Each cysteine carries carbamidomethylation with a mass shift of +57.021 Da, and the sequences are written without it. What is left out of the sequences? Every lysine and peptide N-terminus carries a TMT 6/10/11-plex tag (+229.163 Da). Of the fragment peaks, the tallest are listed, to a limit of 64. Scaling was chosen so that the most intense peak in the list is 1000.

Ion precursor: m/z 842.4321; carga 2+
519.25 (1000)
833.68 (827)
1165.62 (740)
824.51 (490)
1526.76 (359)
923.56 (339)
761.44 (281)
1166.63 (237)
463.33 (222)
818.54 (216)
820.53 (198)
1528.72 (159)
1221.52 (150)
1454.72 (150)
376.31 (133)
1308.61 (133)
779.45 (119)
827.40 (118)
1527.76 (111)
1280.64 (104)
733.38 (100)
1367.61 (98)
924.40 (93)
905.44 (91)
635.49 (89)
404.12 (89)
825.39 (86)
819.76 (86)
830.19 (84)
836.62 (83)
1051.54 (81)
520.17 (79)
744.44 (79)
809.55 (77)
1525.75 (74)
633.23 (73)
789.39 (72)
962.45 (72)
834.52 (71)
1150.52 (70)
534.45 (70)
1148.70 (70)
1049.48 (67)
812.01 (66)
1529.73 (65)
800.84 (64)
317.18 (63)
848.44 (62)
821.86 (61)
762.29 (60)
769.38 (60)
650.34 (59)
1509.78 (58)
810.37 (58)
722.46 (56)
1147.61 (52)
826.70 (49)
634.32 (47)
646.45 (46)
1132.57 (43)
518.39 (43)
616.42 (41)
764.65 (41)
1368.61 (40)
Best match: SSDNQSGGSTASK, probability 0.99
Modified residues: only the fixed ones
Intensity explained: 68%
Bonds covered: 12 of 12
Protein: ATP-dependent RNA helicase DDX3X (DDX3X, O00571)
Organism: Homo sapiens
Neutral mass: 1682.850 Da
Termini: one end was not made by the enzyme
Order not shown by the fragments: none
Peaks accounted for: y2 (463.33) | y3 (534.45) | y4 (635.49) | y5 (722.46) | y6 (779.45) | y7 (836.62) | y8 (923.56) | y9 (1051.54) | y10 (1165.62) | y11 (1280.64) | y12 (1367.61) | b1 (317.18) | b2 (404.12) | b3 (519.25) | b4 (633.23) | b6 (848.44) | b7 (905.44) | b8 (962.45) | b9 (1049.48) | b10 (1150.52) | b11 (1221.52) | b12 (1308.61) | y7-H2O (818.54) | y10-H2O (1147.61) | y10-NH3 (1148.70) | b4-NH3 (616.42) | b5-NH3 (744.44) | b10-H2O (1132.57) | a5 (733.38) | y1 or a2 (376.31) | b5 or y6-H2O (761.44) | p-H2O++ (833.68) | b3 M+1 (520.17) | y8 M+1 (924.40) | y10 M+1 (1166.63) | y12 M+1 (1368.61)

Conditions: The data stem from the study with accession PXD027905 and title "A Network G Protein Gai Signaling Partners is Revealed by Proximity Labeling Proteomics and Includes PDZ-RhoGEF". The sample material stems from Homo sapiens. Cleaved with trypsin. Mass spectrometer: Orbitrap Fusion. Fragmentation method: CID. MS2 resolution: low (0.5 m/z tolerance).